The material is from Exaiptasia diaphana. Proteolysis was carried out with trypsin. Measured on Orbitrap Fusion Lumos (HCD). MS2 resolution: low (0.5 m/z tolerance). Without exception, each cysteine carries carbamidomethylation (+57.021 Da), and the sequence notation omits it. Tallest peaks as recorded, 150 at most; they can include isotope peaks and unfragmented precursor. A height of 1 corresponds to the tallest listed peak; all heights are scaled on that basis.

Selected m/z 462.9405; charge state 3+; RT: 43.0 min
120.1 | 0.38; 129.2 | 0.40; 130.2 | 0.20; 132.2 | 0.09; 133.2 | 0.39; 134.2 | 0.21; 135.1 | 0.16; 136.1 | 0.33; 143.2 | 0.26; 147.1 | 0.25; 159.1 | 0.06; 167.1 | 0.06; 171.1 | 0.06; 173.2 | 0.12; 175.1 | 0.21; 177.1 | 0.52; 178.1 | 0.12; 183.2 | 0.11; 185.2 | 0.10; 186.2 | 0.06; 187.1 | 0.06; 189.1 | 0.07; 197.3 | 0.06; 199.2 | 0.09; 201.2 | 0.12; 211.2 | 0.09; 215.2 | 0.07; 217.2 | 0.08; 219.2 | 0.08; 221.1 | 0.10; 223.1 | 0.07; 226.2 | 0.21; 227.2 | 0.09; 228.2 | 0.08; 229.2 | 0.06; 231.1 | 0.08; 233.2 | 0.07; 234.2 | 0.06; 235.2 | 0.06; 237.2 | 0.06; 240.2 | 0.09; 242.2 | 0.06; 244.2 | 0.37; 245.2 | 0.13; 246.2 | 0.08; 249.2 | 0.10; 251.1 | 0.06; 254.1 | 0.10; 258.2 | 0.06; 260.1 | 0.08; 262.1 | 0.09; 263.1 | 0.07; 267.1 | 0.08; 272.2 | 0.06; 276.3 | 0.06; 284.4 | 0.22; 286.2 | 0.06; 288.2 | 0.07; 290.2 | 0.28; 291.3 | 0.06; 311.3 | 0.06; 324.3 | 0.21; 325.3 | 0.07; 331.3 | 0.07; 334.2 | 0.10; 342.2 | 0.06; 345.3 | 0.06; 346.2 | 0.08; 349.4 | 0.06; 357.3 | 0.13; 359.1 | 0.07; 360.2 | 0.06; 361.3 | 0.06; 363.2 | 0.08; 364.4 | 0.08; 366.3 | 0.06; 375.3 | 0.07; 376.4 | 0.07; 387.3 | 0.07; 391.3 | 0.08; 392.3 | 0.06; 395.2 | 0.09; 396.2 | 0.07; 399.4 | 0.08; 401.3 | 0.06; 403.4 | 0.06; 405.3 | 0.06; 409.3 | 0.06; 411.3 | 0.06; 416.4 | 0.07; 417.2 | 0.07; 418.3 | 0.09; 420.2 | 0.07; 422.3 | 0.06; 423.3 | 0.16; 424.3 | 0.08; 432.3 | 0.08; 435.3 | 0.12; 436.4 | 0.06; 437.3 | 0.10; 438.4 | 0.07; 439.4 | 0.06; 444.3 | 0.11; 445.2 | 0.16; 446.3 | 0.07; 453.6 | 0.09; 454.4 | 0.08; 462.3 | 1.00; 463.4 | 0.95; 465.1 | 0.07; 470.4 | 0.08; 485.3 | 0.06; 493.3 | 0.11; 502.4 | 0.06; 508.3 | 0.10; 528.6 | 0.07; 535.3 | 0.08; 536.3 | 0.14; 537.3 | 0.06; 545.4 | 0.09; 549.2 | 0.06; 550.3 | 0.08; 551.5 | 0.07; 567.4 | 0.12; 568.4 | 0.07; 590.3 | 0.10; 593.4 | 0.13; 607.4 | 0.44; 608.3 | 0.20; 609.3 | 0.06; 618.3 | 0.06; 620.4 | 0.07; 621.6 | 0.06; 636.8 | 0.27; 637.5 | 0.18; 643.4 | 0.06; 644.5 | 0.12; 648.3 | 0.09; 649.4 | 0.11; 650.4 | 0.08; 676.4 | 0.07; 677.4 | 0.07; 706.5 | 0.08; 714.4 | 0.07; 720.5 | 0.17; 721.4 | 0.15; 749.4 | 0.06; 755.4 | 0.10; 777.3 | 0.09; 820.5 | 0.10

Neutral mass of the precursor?
First m/z − 1.00728, then × 3: 1385.800 Da.

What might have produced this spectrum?
VADHILGNPLLPK - 99%

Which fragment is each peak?
129.2	y1-H2O
143.2	a2
147.1	y1
171.1	b2
226.2	y2-H2O
244.2	y2
284.4	y5++
286.2	b3
357.3	y3
423.3	b4
470.4	y4
536.3	b5
537.3	b5 M+1
567.4	y5
644.5	y12++
649.4	b6
706.5	b7
820.5	b8